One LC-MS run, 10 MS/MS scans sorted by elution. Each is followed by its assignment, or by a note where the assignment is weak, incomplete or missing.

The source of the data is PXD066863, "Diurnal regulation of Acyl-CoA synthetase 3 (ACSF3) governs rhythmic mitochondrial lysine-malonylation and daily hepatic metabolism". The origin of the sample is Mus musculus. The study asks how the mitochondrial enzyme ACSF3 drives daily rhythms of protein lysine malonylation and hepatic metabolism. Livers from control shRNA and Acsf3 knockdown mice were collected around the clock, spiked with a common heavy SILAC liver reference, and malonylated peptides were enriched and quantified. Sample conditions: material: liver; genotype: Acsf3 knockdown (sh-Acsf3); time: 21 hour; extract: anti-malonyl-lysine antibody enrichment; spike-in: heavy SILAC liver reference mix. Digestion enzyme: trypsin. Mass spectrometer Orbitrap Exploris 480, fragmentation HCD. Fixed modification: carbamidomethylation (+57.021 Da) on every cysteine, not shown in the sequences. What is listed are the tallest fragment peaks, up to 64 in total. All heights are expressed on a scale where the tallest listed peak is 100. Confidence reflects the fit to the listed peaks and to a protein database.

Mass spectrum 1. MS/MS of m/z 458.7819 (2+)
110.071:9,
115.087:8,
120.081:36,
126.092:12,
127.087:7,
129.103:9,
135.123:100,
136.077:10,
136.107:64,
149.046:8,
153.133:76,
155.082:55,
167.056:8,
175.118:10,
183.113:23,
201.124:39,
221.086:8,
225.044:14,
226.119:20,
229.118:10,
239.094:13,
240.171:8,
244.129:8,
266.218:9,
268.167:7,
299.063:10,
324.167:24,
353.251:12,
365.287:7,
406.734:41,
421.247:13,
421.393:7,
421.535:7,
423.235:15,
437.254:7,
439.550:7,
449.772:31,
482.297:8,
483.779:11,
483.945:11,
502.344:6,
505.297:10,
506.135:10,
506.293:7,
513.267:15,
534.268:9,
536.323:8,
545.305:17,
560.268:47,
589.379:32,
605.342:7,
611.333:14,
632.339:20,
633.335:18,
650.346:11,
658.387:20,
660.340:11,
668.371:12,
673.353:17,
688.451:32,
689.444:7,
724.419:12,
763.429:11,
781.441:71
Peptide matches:
1) EVVSHVIK(+6) [99%]
Error: +0.8 ppm | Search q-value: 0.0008
Fragment matches:
* 110.071 = imm H
* 135.123 = y(1)-H2O
* 136.107 = y(1)-NH3
* 153.133 = y(1)
* 201.124 = a(2)
* 229.118 = b(2)
* 266.218 = y(2)
* 324.167 = int. VSH
* 365.287 = y(3)
* 423.235 = int. VVSH
* 437.254 = int. SHVI
* 449.772 = p-H2O^2
* 502.344 = y(4)
* 534.268 = b(5)-H2O
* 589.379 = y(5)
* 633.335 = b(6)-H2O
* 688.451 = y(6)

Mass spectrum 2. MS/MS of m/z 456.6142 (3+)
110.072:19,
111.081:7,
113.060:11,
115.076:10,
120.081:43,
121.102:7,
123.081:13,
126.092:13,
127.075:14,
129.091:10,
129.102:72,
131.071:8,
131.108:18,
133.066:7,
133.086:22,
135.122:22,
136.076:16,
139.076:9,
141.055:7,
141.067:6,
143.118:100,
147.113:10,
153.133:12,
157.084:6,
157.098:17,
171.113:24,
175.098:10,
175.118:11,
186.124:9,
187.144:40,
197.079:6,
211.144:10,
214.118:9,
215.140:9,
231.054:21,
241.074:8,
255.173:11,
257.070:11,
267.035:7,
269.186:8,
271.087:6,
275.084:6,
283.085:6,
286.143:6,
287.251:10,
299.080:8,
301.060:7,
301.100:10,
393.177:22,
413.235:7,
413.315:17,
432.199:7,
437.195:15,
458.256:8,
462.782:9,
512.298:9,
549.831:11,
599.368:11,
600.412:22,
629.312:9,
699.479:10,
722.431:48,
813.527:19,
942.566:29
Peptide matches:
1) GIVGVENVAELK(+6)K(+6) [99%]
Error: -1.1 ppm | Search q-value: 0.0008
Fragment matches:
* 135.122 = y(1)-H2O
* 143.118 = a(2)
* 153.133 = y(1)
* 171.113 = b(2)
* 286.143 = int. GVE
* 287.251 = y(2)
* 462.782 = y(8)-H2O^2
* 549.831 = y(10)^2
* 599.368 = y(11)^2
* 600.412 = y(5)
* 699.479 = y(6)
* 813.527 = y(7)
* 942.566 = y(8)

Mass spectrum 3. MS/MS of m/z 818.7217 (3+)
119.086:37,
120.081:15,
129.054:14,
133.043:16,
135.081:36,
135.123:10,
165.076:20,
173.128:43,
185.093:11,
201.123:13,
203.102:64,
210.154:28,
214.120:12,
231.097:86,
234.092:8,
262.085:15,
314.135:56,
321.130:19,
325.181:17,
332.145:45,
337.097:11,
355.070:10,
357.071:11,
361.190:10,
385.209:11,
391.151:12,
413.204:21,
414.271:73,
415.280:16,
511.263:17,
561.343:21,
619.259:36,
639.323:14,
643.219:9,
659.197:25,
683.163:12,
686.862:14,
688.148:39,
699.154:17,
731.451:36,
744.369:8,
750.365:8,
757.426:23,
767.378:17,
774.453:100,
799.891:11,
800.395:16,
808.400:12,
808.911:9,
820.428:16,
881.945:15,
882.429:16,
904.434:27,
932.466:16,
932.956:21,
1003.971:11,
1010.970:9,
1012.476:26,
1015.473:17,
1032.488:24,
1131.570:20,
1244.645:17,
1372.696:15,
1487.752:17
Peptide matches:
1) TETVCTFQDGALVQHQQWDGK(+6) [99%]
Error: +2.3 ppm | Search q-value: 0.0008
Fragment matches:
* 120.081 = imm F
* 133.043 = imm C(cam)
* 135.123 = y(1)-H2O
* 173.128 = int. TV-CO
* 201.123 = int. TV
* 203.102 = a(2)
* 210.154 = y(2)
* 231.097 = b(2)
* 234.092 = int. CT-CO
* 262.085 = int. CT
* 314.135 = b(3)-H2O
* 325.181 = y(3)
* 332.145 = b(3)
* 413.204 = b(4)-H2O
* 511.263 = y(4)
* 639.323 = y(5)
* 686.862 = y(12)^2
* 744.369 = y(13)^2
* 750.365 = y(6)-NH3
* 767.378 = y(6)
* 799.891 = y(14)-NH3^2
* 800.395 = y(14)-NH3^2+i
* 808.400 = y(14)^2
* 881.945 = y(15)^2
* 904.434 = y(7)
* 932.466 = y(16)^2
* 1003.971 = y(17)-NH3^2
* 1012.476 = y(17)^2
* 1015.473 = y(8)-NH3
* 1032.488 = y(8)
* 1131.570 = y(9)
* 1244.645 = y(10)
* 1372.696 = y(12)
* 1487.752 = y(13)

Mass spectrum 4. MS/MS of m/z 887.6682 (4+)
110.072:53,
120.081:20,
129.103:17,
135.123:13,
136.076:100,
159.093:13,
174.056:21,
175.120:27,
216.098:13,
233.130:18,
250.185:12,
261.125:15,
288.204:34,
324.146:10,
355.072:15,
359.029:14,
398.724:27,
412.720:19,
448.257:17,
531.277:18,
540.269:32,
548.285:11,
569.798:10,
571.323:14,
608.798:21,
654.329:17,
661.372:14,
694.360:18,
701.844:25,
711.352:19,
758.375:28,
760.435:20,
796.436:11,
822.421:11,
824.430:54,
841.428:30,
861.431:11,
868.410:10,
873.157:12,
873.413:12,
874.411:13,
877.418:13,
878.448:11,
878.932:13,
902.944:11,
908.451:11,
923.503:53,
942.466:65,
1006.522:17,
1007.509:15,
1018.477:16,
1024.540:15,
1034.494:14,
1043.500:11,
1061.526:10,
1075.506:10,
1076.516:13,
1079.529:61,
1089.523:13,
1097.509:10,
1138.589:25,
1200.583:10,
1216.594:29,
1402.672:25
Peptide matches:
1) YPIEHGIVTNWDDM(ox)EK(mal)IWHHTFYNELR isolated at M+2 [35%]
Fragment matches:
* 110.072 = imm H
* 120.081 = imm F
* 136.076 = imm Y
* 159.093 = imm W
* 175.120 = y(1)
* 216.098 = int. TN
* 233.130 = a(2)
* 261.125 = b(2)
* 288.204 = y(2)
* 324.146 = int. WH
* 540.269 = y(8)^2
* 608.798 = y(9)^2
* 694.360 = y(5)
* 701.844 = y(10)^2
* 758.375 = y(11)^2
* 841.428 = y(6)
* 942.466 = y(7)
* 1061.526 = y(8)-H2O
* 1079.529 = y(8)
* 1216.594 = y(9)
* 1402.672 = y(10)

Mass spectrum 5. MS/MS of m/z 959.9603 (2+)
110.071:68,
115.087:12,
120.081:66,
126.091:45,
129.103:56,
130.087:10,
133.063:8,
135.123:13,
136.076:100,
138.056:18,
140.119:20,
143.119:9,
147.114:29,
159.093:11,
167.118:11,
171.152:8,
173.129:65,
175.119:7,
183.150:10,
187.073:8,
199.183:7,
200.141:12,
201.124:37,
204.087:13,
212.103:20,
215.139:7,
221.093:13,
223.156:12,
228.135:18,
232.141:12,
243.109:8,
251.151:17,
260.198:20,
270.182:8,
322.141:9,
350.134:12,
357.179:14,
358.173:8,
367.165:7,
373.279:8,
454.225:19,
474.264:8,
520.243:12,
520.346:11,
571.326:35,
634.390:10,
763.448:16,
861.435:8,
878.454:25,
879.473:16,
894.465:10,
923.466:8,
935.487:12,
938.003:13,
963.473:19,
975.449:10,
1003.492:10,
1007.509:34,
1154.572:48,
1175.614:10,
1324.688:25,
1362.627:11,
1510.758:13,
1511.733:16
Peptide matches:
1) SIYGEK(mal)FEDENFILK isolated at M+1 [90%]
Fragment matches:
* 120.081 = imm F
* 129.103 = y(1)-H2O
* 130.087 = y(1)-NH3
* 136.076 = imm Y
* 147.114 = y(1)
* 173.129 = a(2)
* 201.124 = b(2)
* 260.198 = y(2)
* 350.134 = int. YGE
* 373.279 = y(3)
* 520.346 = y(4)
* 634.390 = y(5)
* 763.448 = y(6)
* 861.435 = y(7)-NH3
* 878.454 = y(7)
* 1007.509 = y(8)
* 1154.572 = y(9)

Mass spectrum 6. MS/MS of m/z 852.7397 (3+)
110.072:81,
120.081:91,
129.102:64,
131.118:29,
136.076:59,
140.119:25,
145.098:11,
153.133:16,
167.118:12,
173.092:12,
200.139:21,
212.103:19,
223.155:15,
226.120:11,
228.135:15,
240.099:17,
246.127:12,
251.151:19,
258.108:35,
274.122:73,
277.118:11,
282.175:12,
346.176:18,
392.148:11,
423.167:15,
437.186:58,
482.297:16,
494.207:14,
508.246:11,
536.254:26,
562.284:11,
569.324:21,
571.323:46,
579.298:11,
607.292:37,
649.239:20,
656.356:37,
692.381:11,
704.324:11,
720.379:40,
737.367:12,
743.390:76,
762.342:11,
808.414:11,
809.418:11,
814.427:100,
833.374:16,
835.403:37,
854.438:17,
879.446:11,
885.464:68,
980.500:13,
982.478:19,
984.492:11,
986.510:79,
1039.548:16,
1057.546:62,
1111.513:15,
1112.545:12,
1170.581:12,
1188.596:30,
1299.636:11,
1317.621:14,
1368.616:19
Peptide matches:
1) LCYVALDFEQEMATAASSSSLEK(+6) [99%]
Error: +4.1 ppm | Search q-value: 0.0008
Fragment matches:
* 120.081 = imm F
* 136.076 = imm Y
* 145.098 = int. AT-CO
* 153.133 = y(1)
* 173.092 = int. AT
* 240.099 = int. EQ-H2O
* 246.127 = a(2)
* 258.108 = int. EQ
* 274.122 = b(2)
* 277.118 = int. FE
* 282.175 = y(2)
* 392.148 = int. DFE
* 423.167 = int. CYV
* 437.186 = b(3)
* 482.297 = y(4)
* 494.207 = int. CYVA
* 536.254 = b(4)
* 569.324 = y(5)
* 579.298 = a(5)
* 607.292 = b(5)
* 656.356 = y(6)
* 692.381 = a(6)
* 720.379 = b(6)
* 743.390 = y(7)
* 814.427 = y(8)
* 835.403 = b(7)
* 885.464 = y(9)
* 982.478 = b(8)
* 986.510 = y(10)
* 1057.546 = y(11)
* 1111.513 = b(9)
* 1170.581 = y(12)-H2O
* 1188.596 = y(12)
* 1317.621 = y(13)
* 1368.616 = b(11)

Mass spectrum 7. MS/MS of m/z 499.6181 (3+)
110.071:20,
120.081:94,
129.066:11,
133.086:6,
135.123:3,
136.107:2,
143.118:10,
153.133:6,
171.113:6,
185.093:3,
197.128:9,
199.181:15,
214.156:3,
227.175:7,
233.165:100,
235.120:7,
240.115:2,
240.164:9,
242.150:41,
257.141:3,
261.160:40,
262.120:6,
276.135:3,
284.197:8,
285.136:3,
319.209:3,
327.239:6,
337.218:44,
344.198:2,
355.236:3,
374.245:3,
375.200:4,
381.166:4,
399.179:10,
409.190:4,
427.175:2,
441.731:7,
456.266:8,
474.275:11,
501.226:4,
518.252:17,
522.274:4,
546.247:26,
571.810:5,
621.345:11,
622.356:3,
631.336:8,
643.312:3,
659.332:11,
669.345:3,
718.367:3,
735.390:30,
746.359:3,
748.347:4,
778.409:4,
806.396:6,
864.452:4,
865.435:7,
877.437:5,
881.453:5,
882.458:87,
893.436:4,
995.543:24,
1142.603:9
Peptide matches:
1) AGLLFIFNFHPSK(+6) [99%]
Error: +2.8 ppm | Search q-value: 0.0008
Fragment matches:
* 110.071 = imm H
* 120.081 = imm F
* 129.066 = b(2)
* 135.123 = y(1)-H2O
* 136.107 = y(1)-NH3
* 143.118 = int. GL-CO
* 153.133 = y(1)
* 171.113 = int. GL
* 185.093 = int. PS
* 199.181 = int. LL-CO
* 214.156 = a(3)
* 227.175 = int. LL
* 233.165 = int. LF-CO
* 235.120 = int. HP
* 240.164 = y(2)
* 242.150 = b(3)
* 257.141 = int. FH-CO
* 261.160 = int. LF
* 262.120 = int. FN
* 284.197 = int. GLL
* 285.136 = int. FH
* 319.209 = y(3)-H2O
* 327.239 = a(4)
* 337.218 = y(3)
* 355.236 = b(4)
* 374.245 = int. LLF
* 375.200 = int. IFN
* 399.179 = int. NFH
* 409.190 = int. FNF
* 441.731 = y(7)^2
* 456.266 = y(4)-H2O
* 474.275 = y(4)
* 522.274 = int. FIFN
* 546.247 = int. FNFH
* 571.810 = y(9)^2
* 621.345 = y(5)
* 718.367 = y(6)-NH3
* 735.390 = y(6)
* 864.452 = y(7)-H2O
* 865.435 = y(7)-NH3
* 882.458 = y(7)
* 995.543 = y(8)
* 1142.603 = y(9)

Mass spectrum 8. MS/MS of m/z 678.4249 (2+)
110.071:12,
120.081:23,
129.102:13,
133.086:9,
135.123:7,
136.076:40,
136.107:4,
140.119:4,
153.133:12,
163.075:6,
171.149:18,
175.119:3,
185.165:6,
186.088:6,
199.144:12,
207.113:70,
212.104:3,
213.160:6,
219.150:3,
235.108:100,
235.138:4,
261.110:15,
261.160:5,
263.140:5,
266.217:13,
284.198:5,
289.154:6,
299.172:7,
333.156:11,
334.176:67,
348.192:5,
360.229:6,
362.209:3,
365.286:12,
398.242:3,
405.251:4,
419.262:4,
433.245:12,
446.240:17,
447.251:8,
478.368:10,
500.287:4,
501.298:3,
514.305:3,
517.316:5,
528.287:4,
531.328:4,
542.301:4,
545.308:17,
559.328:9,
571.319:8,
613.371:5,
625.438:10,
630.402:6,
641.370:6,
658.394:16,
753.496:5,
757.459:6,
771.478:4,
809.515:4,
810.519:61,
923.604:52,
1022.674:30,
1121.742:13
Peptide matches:
1) AYVVLGQFLVLK(+6) [99%]
Error: +2.4 ppm | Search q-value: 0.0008
Fragment matches:
* 120.081 = imm F
* 135.123 = y(1)-H2O
* 136.076 = imm Y
* 136.107 = y(1)-NH3
* 153.133 = y(1)
* 171.149 = int. VV-CO
* 185.165 = int. VL-CO
* 186.088 = int. GQ
* 199.144 = int. VV
* 207.113 = a(2)
* 213.160 = int. VL
* 235.108 = b(2)
* 261.160 = int. FL
* 263.140 = int. YV
* 266.217 = y(2)
* 299.172 = int. LGQ
* 333.156 = int. GQF
* 334.176 = b(3)
* 360.229 = int. FLV
* 362.209 = int. YVV
* 365.286 = y(3)
* 398.242 = int. VLGQ
* 405.251 = a(4)
* 433.245 = b(4)
* 446.240 = int. LGQF
* 478.368 = y(4)
* 625.438 = y(5)
* 753.496 = y(6)
* 810.519 = y(7)
* 923.604 = y(8)
* 1022.674 = y(9)
* 1121.742 = y(10)

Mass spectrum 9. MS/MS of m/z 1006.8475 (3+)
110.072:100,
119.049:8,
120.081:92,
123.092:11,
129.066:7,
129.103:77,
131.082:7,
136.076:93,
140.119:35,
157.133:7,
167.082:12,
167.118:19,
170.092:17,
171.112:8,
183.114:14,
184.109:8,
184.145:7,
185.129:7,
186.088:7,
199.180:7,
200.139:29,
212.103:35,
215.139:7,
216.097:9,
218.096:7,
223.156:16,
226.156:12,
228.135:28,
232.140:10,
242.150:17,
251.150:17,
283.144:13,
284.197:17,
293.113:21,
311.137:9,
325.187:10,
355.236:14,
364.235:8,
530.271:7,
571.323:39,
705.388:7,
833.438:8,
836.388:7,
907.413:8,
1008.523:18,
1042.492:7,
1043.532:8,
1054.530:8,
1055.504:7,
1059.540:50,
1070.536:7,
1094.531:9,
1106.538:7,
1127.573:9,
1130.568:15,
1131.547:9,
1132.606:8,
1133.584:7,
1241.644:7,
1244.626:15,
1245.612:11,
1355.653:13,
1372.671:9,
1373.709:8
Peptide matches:
1) LGLALNYSVFYYEIQNAPEQACHLAK(+6) [90%]
Error: +5.1 ppm | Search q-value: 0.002
Fragment matches:
* 110.072 = imm H
* 120.081 = imm F
* 136.076 = imm Y
* 157.133 = int. LA-CO
* 171.112 = b(2)
* 185.129 = int. LA
* 186.088 = int. NA
* 200.139 = int. LN-CO
* 223.156 = int. HL-CO
* 228.135 = int. LN
* 242.150 = int. IQ
* 251.150 = int. HL
* 283.144 = int. FY-CO
* 284.197 = b(3)
* 293.113 = int. YE
* 311.137 = int. FY
* 355.236 = b(4)
* 530.271 = y(9)^2
* 705.388 = y(6)
* 833.438 = y(7)
* 1042.492 = y(9)-NH3
* 1059.540 = y(9)
* 1130.568 = y(10)
* 1241.644 = b(11)
* 1244.626 = y(11)
* 1355.653 = y(12)-NH3
* 1372.671 = y(12)

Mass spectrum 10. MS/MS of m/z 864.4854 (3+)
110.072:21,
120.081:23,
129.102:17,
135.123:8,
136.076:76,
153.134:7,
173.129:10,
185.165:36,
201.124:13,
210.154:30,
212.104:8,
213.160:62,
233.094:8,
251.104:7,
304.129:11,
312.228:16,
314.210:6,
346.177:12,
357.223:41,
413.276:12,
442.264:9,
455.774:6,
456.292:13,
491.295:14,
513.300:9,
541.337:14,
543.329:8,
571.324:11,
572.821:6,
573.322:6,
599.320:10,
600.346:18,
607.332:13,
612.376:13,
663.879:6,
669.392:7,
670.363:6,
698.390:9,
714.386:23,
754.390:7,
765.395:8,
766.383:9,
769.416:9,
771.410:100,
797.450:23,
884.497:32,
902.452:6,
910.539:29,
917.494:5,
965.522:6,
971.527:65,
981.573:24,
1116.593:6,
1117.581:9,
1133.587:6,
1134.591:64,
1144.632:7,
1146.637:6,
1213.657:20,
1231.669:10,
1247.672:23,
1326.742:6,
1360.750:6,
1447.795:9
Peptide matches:
1) VLVTGAAGQIAYSLLYSIGNGSVFGK(+6) [90%]
Error: +9.3 ppm | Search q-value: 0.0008
Fragment matches:
* 120.081 = imm F
* 135.123 = y(1)-H2O
* 136.076 = imm Y
* 153.134 = y(1)
* 173.129 = int. VT-CO
* 185.165 = a(2)
* 201.124 = int. VT
* 210.154 = y(2)
* 213.160 = b(2)
* 233.094 = int. YS-H2O
* 251.104 = int. YS
* 312.228 = b(3)
* 314.210 = int. LVT
* 357.223 = y(3)
* 413.276 = b(4)
* 456.292 = y(4)
* 541.337 = b(6)
* 543.329 = y(5)
* 600.346 = y(6)
* 612.376 = b(7)
* 669.392 = b(8)
* 714.386 = y(7)
* 754.390 = y(8)-NH3
* 771.410 = y(8)
* 797.450 = b(9)
* 884.497 = y(9)
* 910.539 = b(10)
* 971.527 = y(10)
* 981.573 = b(11)
* 1134.591 = y(11)
* 1144.632 = b(12)
* 1213.657 = b(13)-H2O
* 1231.669 = b(13)
* 1247.672 = y(12)
* 1326.742 = b(14)-H2O
* 1360.750 = y(13)
* 1447.795 = y(14)